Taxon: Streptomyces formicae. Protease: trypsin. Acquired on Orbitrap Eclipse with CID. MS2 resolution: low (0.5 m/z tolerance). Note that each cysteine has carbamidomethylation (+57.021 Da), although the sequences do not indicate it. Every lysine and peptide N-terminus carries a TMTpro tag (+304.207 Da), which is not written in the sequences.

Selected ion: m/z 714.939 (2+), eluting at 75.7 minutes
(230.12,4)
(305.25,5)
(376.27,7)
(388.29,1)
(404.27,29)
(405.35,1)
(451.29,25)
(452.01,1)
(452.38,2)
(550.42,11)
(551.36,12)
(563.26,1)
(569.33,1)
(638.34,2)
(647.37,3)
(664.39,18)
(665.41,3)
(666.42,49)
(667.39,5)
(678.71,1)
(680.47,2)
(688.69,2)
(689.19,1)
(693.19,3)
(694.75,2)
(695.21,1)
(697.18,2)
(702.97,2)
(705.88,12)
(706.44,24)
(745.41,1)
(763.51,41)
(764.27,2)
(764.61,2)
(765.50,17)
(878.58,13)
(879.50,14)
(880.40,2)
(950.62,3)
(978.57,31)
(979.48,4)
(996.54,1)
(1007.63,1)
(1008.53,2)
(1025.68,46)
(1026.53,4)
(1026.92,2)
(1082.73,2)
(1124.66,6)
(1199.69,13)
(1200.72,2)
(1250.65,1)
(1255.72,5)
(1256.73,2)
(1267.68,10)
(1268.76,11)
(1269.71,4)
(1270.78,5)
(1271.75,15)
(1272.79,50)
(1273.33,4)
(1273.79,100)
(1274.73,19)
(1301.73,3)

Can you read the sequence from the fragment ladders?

Since the precursor at m/z 714.939 has charge 2+, its neutral mass is 1427.863 Da.

y-ion ladder, read starting at the C-terminus, from H2O plus a proton (19.018):
y1 451.29: +432.27 = K(+304.21)
y2 550.42: +99.13 = V
y3 664.39: +113.97 = N
y4 763.51: +99.12 = V
y5 878.58: +115.07 = D
y6 1025.68: +147.10 = F
Remainder from the last y ion to MH+: 403.19 = V with the terminal +304.21

Stepping through the b ions from the N-terminus, beginning from a proton (1.007):
b1 404.27: +403.26 = V with the terminal +304.21
b2 551.36: +147.09 = F
b3 666.42: +115.06 = D
b4 765.50: +99.08 = V
b5 879.50: +114.00 = N
b6 978.57: +99.07 = V
Taking water and the last b ion from MH+ leaves 432.29 = K(+304.21)

VFDVNVK, calculated mass 1427.863 Da, is the peptide that was matched.

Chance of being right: 99%
Interpreted peaks: 666.42: b3; 1025.68: y6; 763.51: y4; 978.57: b6; 404.27: b1; 451.29: y1; 664.39: y3; 765.50: b4; 879.50: b5; 878.58: y5; 551.36: b2; 705.88: precursor-H2O^2+; 550.42: y2; 376.27: a1; 667.39: b3 13C; 1026.53: y6 13C; 979.48: b6 13C; 647.37: y3-NH3; 665.41: y3 13C; 950.62: a6; 880.40: b5 13C; 638.34: a3; 1007.63: y6-H2O; 405.35: b1 13C